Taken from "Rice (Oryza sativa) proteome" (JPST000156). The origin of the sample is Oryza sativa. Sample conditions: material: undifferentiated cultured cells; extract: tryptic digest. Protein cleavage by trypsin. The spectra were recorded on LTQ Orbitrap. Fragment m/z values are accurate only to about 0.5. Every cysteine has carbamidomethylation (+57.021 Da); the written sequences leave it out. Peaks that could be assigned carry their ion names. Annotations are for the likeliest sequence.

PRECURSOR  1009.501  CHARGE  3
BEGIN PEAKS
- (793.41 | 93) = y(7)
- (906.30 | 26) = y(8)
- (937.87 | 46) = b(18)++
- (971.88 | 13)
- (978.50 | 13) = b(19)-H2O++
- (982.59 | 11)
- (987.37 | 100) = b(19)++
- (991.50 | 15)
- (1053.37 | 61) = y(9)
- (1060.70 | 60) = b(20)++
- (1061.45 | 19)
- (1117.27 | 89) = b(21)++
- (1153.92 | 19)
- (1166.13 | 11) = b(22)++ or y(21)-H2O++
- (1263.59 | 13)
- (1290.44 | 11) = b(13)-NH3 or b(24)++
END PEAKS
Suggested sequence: LDTSGGFLESNEGDPELLVFIPFTSDVK (tentative, 60%); or another sequence or form (tentative, 40%)